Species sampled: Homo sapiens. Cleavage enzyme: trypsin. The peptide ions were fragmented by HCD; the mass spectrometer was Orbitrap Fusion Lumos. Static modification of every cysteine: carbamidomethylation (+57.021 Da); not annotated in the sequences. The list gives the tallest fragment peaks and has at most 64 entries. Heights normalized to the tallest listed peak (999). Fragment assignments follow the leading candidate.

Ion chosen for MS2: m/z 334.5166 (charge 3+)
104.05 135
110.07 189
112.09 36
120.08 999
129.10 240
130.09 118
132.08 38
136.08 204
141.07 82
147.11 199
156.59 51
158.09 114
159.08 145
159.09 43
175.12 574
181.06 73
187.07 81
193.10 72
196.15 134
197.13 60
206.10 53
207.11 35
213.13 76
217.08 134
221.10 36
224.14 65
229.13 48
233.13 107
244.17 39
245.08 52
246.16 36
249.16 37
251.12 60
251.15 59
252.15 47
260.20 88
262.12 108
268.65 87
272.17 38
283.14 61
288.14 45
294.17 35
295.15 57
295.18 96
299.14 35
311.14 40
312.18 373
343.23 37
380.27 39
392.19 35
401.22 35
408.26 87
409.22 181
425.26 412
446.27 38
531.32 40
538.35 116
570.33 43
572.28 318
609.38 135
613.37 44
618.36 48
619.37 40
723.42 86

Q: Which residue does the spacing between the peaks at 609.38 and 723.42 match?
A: The difference is 114.04, which corresponds to asparagine (N), residue mass 114.04.

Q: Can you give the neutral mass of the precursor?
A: Taking the proton mass 1.00728 off the m/z and then multiplying by 3 gives 1000.528 Da.

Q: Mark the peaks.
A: 104.05 -> immonium M | 110.07 -> immonium H | 112.09 -> immonium R-NH3 | 120.08 -> immonium F | 156.59 -> y_2 2+ | 158.09 -> y_1-NH3 | 175.12 -> y_1 | 213.13 -> y_3 2+ | 251.12 -> a_2 | 251.15 -> IH internal | 262.12 -> FN internal | 294.17 -> y_2-H2O | 295.15 -> y_2-NH3 | 312.18 -> y_2 | 425.26 -> y_3 | 538.35 -> y_4 | 609.38 -> y_5 | 723.42 -> y_6

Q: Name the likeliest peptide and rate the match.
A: MFNALIHR
Estimated confidence: 0.99
Runners-up: none in contention

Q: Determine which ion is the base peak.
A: The signal at m/z 120.08 is annotated immonium F: the immonium ion of phenylalanine.

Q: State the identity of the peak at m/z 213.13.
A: You are looking at y_3 2+ at m/z 213.13, which corresponds to the last 3 residues (IHR), charge 2+.